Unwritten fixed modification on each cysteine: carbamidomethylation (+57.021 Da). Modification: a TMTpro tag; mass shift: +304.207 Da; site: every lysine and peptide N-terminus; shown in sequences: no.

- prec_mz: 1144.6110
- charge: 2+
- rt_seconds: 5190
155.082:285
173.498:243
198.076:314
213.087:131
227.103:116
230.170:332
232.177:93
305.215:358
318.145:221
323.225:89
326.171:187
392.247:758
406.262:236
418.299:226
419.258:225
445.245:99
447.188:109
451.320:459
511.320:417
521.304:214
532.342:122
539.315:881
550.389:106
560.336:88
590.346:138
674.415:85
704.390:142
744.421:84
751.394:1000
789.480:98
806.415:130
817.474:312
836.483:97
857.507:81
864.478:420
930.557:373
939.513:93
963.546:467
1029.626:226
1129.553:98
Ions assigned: 451.320: y1 +K; 550.389: y2 +V; 939.513: y5 +EEM; 419.258: b1 +N; 532.342: b2 +I; 806.415: b4 +CN; 305.215: cleaved tag
Putative IDs:
* NICNITTLDEEMVK (confidence 0.90)
Modified residues: only the fixed ones
Formula: C85[13C]14H168N20[15N]4O32S2
Mass error: +1.1 ppm
Cleavages seen: 6 of 13
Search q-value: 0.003
Source protein: Sacsin (Sacs, D4A1D3)
Protein positions: 3764-3777
Protein's organism: Rattus norvegicus
Neutral mass: 2287.207 Da

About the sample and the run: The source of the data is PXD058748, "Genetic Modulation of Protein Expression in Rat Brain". The sample comes from Rattus norvegicus. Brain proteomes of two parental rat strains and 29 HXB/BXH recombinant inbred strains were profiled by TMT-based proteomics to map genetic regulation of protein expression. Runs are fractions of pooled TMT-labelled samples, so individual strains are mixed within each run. Conditions of this sample: material: whole brain. The peptides result from digestion with trypsin. Fragment spectra were generated by HCD and measured on Orbitrap Fusion.